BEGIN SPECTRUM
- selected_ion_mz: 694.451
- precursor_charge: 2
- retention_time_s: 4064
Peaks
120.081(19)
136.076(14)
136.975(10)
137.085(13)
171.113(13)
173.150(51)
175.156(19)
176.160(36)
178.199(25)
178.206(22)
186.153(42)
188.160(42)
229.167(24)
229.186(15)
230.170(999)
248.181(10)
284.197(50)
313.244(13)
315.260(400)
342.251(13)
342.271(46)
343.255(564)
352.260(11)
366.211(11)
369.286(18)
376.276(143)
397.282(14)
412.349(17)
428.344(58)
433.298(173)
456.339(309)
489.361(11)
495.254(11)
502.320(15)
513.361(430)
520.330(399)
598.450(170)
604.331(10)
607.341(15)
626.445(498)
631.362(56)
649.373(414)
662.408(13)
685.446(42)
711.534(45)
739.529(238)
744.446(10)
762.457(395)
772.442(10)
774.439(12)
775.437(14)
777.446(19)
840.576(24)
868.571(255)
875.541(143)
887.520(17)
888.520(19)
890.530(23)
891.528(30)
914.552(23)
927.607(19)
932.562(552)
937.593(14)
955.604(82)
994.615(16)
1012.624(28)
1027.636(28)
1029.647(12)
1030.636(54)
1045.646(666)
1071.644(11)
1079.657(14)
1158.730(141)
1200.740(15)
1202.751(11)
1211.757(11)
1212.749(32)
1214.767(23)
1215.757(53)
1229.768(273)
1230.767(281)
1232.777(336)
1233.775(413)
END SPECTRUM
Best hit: [TMT6plex]-ILGLIESGK[TMT6plex]
Confidence: very high, 99%
Mods: a TMT 6/10/11-plex tag on the N-terminus and a TMT 6/10/11-plex tag on K9; Formula: C58[13C]8H116N12[15N]2O17; Backbone bonds with an ion: 8 of 8; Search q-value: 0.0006; Source protein: Aldehyde dehydrogenase, cytosolic 1 (Aldh1a7, O35945); Order not shown by the fragments: none
Peaks accounted for: [(230.17, "whole tag"), (1045.65, "y8"), (343.26, "b1"), (932.56, "y7"), (626.45, "b4"), (513.36, "b3"), (649.37, "y4"), (315.26, "a1"), (520.33, "y3"), (762.46, "y5"), (456.34, "b2"), (868.57, "b6"), (739.53, "b5"), (433.30, "y2"), (598.45, "a4"), (376.28, "y1"), (875.54, "y6"), (955.60, "b7"), (428.34, "a2"), (631.36, "y4-H2O"), (284.20, "int. LGL"), (711.53, "a5"), (685.45, "precursor-H2O++"), (1012.62, "b8"), (1027.64, "y8-H2O"), (840.58, "a6"), (914.55, "y7-H2O"), (927.61, "a7"), (994.62, "b8-H2O"), (502.32, "y3-H2O"), (937.59, "b7-H2O"), (397.28, "int. LGLI"), (171.11, "int. LG"), (744.45, "y5-H2O")]

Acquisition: organism=Mus musculus. Experimental condition: run type: fraction series; material: liver; genotype: Hlcs floxed; time: 24 h fasted; tmt mix: eGFP-injected control and iCre-injected Hlcs liver knockout; fraction: 12. Digestion protease: trypsin. MS instrument: Orbitrap Fusion Lumos | fragmentation: HCD.